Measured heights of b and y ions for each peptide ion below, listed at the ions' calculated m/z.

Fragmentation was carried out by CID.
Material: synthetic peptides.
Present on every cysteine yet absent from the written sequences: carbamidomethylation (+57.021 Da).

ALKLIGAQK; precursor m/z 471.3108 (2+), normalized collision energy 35
379.250 [1.00][y7++]  629.398 [0.70][y6]
757.493 [0.31][y7]  435.792 [0.19][y8++]
795.509 [0.14][b8]  147.113 [0.05][y1]
185.128 [0.04][b2]  313.223 [0.04][b3]
426.307 [0.03][b4]  398.258 [0.01][b8++]

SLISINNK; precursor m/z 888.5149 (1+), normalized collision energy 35
575.315 [1.00][y5]  375.199 [0.58][y3]
688.399 [0.53][y6]  488.283 [0.32][y4]
742.409 [0.17][b7]  401.239 [0.10][b4]
628.366 [0.10][b6]  514.324 [0.06][b5]
261.156 [0.05][y2]  801.483 [0.05][y7]
314.207 [0.04][b3]

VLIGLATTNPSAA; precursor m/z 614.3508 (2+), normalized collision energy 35
732.352 [1.00][y8]  661.315 [0.88][y7]
567.386 [0.82][b6]  496.349 [0.76][b5]
883.525 [0.71][b9]  345.177 [0.47][y4]
1067.609 [0.35][b11]  459.220 [0.29][y5]
902.458 [0.29][y10]  769.482 [0.24][b8]
668.434 [0.18][b7]  326.244 [0.12][b3]
383.265 [0.12][b4]